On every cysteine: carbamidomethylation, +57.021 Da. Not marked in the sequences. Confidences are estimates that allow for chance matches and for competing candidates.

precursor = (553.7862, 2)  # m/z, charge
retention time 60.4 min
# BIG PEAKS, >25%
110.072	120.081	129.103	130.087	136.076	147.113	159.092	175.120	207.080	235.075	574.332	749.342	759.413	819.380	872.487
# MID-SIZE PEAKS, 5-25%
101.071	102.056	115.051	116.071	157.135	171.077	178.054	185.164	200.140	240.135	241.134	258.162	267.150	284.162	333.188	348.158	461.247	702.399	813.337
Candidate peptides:
#1 M[+15.9949]SLGQLQSAR, 99%
Modifications: oxidation on M1
Precursor mass error: +2.6 ppm
Matched intensity: 37%
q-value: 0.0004
Measured neutral mass: 1105.558 Da
Stretches of unproven order: M1-S2, S8-A9
Identified fragments:
759.413: y7
175.120: y1
872.487: y8
207.080: a2
235.075: b2
574.332: y5
333.188: y3
702.399: y6
101.071: imm Q
461.247: y4
284.162: b3-CH4SO
348.158: b3
171.077: b2-CH4SO

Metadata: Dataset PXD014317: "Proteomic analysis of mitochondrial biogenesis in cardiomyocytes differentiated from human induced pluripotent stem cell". Species in the dataset: Homo sapiens and Mus musculus. Sample details: material: iPSC-derived cardiomyocytes; time: day 17 of differentiation; extract: mitochondria-enriched protein extract. Enzyme used for proteolysis: trypsin. Spectrometer: Q Exactive.